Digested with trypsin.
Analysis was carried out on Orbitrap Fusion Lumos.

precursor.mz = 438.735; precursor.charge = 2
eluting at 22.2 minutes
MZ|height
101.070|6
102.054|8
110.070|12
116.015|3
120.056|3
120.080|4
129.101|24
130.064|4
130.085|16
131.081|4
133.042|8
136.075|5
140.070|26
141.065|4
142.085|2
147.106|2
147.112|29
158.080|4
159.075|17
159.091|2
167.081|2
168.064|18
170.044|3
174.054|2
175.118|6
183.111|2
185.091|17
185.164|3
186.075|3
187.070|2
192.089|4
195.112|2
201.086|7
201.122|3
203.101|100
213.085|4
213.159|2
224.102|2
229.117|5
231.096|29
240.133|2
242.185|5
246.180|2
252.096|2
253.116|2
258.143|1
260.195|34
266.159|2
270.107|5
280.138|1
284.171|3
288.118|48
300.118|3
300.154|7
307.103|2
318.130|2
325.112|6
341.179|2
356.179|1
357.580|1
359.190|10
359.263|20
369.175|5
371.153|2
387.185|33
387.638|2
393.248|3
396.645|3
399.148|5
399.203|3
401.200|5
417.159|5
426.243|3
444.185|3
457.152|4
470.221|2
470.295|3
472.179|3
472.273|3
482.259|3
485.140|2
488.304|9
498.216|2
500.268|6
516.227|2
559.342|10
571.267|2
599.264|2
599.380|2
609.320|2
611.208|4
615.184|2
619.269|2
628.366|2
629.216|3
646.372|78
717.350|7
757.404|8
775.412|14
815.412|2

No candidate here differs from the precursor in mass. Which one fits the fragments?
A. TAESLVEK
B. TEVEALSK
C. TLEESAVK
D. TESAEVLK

D, peptide TESAEVLK. Matches among the b and y ions: 3 for A, 4 for B, 3 for C and 9 for D.

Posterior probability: 99%
Peak assignments: 147.112 = y1; 260.195 = y2; 359.263 = y3; 488.304 = y4; 559.342 = y5; 646.372 = y6; 775.412 = y7; 231.096 = b2; 318.130 = b3; 129.101 = y1-H2O; 130.085 = y1-NH3; 242.185 = y2-H2O; 470.295 = y4-H2O; 628.366 = y6-H2O; 757.404 = y7-H2O; 213.085 = b2-H2O; 300.118 = b3-H2O; 371.153 = b4-H2O; 599.264 = b6-H2O; 203.101 = a2; 131.081 = int SA-CO; 141.065 = int SA-H2O; 159.075 = int SA; 185.164 = int VL-CO; 201.086 = int AE; 201.122 = int EV-CO; 213.159 = int VL; 229.117 = int EV; 270.107 = int ESA-H2O; 288.118 = int ESA; 300.154 = int AEV; 387.185 = int SAEV; 417.159 = int ESAE; 102.054 = E immonium